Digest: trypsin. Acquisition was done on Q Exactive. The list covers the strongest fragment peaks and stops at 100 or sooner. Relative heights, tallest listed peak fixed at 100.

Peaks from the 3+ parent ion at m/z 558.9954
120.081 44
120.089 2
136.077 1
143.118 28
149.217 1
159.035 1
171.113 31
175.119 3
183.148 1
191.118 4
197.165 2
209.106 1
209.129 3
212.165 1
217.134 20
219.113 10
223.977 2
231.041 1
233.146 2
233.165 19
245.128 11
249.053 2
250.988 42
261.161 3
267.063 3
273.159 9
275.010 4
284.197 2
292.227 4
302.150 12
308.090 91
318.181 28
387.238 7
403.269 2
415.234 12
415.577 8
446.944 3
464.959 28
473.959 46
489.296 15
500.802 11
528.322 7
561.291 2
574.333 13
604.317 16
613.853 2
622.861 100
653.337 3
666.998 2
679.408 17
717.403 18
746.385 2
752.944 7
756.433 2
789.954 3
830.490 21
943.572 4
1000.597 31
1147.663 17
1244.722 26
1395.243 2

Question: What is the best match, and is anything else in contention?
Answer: VAFLPFGLLLDKWR (firm, 99%)

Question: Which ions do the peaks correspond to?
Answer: [(175.12, "y1"), (489.30, "y3"), (604.32, "y4"), (717.40, "y5"), (830.49, "y6"), (943.57, "y7"), (1000.60, "y8"), (500.80, "y8^2"), (1147.66, "y9"), (574.33, "y9^2"), (1244.72, "y10"), (622.86, "y10^2"), (679.41, "y11^2"), (752.94, "y12^2"), (171.11, "b2"), (318.18, "b3"), (528.32, "b5"), (613.85, "y10-H2O^2"), (143.12, "a2"), (191.12, "int. AF-CO"), (217.13, "int. PF-CO"), (219.11, "int. AF"), (233.17, "int. FL-CO"), (245.13, "int. PF"), (261.16, "int. FL"), (284.20, "int. GLL"), (302.15, "int. PFG"), (415.23, "int. LPFG"), (120.08, "imm F")]

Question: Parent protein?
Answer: Angiotensin-converting enzyme (IscW_ISCW016487, B7P1G7, Ixodes scapularis), residues 286 to 299.